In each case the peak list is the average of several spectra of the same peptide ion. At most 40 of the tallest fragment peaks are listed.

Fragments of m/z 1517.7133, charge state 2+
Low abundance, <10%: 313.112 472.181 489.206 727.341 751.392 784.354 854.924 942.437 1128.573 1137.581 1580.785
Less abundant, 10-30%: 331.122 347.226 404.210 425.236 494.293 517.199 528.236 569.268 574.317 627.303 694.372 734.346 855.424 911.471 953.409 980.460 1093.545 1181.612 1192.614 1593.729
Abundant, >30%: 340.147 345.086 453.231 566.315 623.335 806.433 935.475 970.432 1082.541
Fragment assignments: 404.210: y4, 574.317: y6 +GI, 734.346: y7 +C(cam), 1593.729: y15, 331.122: b3 +DTN, 517.199: b4 +W, 727.341: b6 +PL, 784.354: b7 +G, 970.432: b8 +W, 313.112: b3-18, 953.409: b8-17, 489.206: a4, 942.437: a8
Peptide candidates: {"DTNWPLGWPIGGFPGPQGPYYC(cam)GIGAEK": "90%"}
Molecular formula: C142H196N34O39S; Monoisotopic mass: 3033.4120 Da; Explained intensity: 20%; Backbone bonds with an ion: 9 of 27

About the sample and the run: The origin of the sample is Zea mays. Ion dissociation was performed by CID.